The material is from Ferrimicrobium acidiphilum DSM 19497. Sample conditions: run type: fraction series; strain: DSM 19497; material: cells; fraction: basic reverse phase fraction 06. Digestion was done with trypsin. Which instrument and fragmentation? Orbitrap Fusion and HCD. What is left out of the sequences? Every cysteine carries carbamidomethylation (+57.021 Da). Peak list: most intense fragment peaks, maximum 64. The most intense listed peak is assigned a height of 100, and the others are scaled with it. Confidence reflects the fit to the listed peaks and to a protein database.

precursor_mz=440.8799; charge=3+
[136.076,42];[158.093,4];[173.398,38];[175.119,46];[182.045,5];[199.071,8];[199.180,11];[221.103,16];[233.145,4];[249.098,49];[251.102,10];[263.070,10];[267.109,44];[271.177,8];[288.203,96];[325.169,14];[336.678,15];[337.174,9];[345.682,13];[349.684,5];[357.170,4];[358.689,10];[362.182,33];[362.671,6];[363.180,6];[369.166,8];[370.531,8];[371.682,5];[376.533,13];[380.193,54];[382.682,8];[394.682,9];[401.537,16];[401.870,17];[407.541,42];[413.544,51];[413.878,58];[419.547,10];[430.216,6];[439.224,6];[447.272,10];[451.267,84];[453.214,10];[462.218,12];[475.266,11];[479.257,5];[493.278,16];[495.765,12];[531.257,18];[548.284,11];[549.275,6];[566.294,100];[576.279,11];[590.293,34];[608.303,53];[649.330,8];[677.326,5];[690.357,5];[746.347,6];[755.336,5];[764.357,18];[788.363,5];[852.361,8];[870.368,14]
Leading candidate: EHLIDM(+15.99)DYLR
Confidence: 99%
Modifications: oxidation on M6
Precursor error: -0.1 ppm
Intensity explained: 62%
Bond coverage: 8 of 9
Taxon: Ferrimicrobium acidiphilum
Order taken from the database: E1-H2
Fragment assignments: immonium Y at 136.076, y1-NH3 at 158.093, y1 at 175.119, b2-H2O at 249.098, internal DM(+15.99) at 263.070, b2 at 267.109, y2-NH3 at 271.177, y2 at 288.203, y5-CH4SO++ at 325.169, y5++ at 357.170, b3-H2O at 362.182, b6-H2O++ at 369.166, b3 at 380.193, precursor-CH4SO+++ at 419.547, y3 at 451.267, y7-H2O++ at 462.218, b4-H2O at 475.266, b4 at 493.278, y4-H2O at 548.284, y4 at 566.294, b5-H2O at 590.293, b5 at 608.303, y5-CH4SO at 649.330, b6 at 755.336, y6-CH4SO at 764.357, b7-H2O at 852.361, b7 at 870.368